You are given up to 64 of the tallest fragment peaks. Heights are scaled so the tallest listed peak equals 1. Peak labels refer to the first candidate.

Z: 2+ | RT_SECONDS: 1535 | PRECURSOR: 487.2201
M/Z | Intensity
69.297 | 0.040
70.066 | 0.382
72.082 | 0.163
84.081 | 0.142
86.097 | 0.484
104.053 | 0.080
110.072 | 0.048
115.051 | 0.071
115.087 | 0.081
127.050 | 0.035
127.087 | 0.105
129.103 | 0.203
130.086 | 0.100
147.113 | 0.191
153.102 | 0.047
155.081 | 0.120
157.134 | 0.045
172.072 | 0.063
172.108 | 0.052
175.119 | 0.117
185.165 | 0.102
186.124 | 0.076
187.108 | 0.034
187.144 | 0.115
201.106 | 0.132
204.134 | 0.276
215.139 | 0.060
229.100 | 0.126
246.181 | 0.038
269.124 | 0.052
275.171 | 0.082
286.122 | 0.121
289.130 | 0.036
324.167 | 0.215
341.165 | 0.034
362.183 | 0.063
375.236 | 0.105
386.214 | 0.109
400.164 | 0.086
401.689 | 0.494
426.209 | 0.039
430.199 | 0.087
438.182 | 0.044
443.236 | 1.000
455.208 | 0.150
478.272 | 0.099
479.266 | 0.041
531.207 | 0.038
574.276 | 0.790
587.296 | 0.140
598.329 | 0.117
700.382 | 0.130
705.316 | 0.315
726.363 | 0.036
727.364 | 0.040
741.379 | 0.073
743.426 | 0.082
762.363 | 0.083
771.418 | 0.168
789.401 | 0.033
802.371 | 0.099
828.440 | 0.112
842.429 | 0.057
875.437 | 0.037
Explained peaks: 70.07 [immonium P] | 104.05 [immonium M] | 115.05 [b2] | 127.09 [GP-28 internal] | 155.08 [GP internal] | 172.07 [b3] | 175.12 [y1] | 201.11 [PM-28 internal] | 229.10 [PM internal] | 269.12 [b4] | 286.12 [GPM internal] | 386.21 [y4] | 400.16 [b5] | 401.69 [y8^2] | 426.21 [y5-17] | 430.20 [y9^2] | 443.24 [y5] | 531.21 [b6] | 574.28 [y6] | 705.32 [y7] | 802.37 [y8]
Candidate: GGGPMMGGGPR, 0.99
Modified residues: none
Mass error: -1.3 ppm
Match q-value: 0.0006
From protein: Metalloprotease (F7D13_11960, A0ABX6EIW4)
Observed mass: 972.426 Da

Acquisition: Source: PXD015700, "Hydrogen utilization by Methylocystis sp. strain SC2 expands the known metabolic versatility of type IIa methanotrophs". Sample species: Methylocystis hydrogenophila. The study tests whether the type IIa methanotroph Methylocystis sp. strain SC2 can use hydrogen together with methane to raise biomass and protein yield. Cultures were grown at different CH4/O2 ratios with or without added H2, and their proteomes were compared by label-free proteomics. Conditions of this sample: strain: SC2; material: cells. Protein digestion was performed with trypsin. What were the spectra measured on? Q Exactive.